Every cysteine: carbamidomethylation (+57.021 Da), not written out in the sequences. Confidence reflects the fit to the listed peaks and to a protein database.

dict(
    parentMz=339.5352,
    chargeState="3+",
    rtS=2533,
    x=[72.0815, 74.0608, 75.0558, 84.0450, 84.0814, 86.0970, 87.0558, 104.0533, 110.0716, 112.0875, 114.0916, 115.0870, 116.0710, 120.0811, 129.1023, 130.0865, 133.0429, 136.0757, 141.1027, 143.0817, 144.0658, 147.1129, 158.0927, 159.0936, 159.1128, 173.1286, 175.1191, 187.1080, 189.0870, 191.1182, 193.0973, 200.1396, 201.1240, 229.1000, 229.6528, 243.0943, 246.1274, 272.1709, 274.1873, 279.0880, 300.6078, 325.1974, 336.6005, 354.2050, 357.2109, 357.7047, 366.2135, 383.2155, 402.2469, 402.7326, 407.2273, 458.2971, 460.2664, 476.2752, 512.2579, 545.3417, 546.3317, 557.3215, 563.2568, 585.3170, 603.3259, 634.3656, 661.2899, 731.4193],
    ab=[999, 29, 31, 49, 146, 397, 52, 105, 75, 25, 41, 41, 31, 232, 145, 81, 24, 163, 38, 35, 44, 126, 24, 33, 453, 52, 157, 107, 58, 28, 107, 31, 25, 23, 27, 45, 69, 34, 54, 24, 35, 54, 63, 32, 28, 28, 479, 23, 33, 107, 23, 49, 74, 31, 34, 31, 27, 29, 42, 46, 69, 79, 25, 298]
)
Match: VSVPARPYK (very strong, 99%)
PTMs: none; Calculated mass: 1015.5815 Da; Error: +2.3 ppm; Matched intensity: 55%; Protein match: Proliferation marker protein Ki-67 (Mki67, E9PVX6); Location: 667-675; Organism: Mus musculus; Neutral mass: 1015.584 Da
Labelled peaks: 72.0815 imm(V), 74.0608 y1 2+, 84.0814 imm(K-NH3), 112.0875 imm(R-NH3), 129.1023 y1-H2O, 130.0865 y1-NH3, 136.0757 imm(Y), 147.1129 y1, 159.1128 a2, 187.1080 b2, 325.1974 internal-PAR, 357.7047 y6-NH3 2+, 366.2135 y6 2+, 407.2273 y3, 585.3170 internal-PARPY, 634.3656 y5, 731.4193 y6

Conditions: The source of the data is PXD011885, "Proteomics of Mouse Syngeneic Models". Source organism: Mus musculus. Recorded for this sample: strain: LLCsr; tumor type: lung cancer; extract: membrane-enriched fraction. Proteins were cut into peptides with trypsin. For these measurements the instrument was Q Exactive and fragmentation was done by HCD.